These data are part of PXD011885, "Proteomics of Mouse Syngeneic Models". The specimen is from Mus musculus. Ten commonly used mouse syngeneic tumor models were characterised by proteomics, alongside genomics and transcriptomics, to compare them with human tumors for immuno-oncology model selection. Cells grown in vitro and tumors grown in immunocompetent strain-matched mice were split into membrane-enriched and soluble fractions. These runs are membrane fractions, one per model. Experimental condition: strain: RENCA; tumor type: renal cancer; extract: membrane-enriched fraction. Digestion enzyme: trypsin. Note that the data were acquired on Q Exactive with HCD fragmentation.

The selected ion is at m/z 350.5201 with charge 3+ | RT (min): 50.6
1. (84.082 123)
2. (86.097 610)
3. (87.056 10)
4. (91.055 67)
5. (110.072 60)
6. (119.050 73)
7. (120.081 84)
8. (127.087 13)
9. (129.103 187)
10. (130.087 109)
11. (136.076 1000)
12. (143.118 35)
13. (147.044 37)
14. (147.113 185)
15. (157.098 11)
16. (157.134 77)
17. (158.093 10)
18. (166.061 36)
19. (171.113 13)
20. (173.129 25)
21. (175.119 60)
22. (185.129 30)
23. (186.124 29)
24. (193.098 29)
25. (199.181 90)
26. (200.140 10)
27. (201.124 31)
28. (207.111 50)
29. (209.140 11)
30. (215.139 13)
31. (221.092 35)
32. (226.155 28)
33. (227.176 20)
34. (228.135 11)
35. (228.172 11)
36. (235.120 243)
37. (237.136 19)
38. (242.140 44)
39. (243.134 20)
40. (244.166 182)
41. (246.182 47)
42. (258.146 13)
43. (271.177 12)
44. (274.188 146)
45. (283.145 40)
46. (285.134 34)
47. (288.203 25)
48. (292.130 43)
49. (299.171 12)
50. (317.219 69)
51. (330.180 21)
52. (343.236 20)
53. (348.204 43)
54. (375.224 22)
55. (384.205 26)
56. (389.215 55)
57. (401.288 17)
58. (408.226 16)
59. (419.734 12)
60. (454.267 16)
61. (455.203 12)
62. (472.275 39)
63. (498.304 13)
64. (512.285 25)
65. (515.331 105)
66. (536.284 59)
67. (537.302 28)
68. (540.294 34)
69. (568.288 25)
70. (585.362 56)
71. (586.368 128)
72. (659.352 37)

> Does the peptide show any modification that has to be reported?
No reportable modification.

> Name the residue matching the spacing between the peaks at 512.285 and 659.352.
Between the peaks lies a gap of 147.067, matching phenylalanine (F), for which the residue mass is 147.068.

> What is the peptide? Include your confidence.
YAGVFHVEK
How sure: secure, 99%

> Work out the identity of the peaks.
147.113 -> y1; 375.224 -> y3; 512.285 -> y4; 659.352 -> y5; 330.180 -> y5²⁺; 408.226 -> y7²⁺; 292.130 -> b3; 129.103 -> y1-H2O; 130.087 -> y1-NH3; 258.146 -> y2-H2O; 207.111 -> a2; 228.135 -> internal AGV; 384.205 -> internal VFH; 84.082 -> imm(K-NH3); 110.072 -> imm(H); 120.081 -> imm(F); 136.076 -> imm(Y)

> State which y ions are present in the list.
y1, y3, y4, y5 and y7.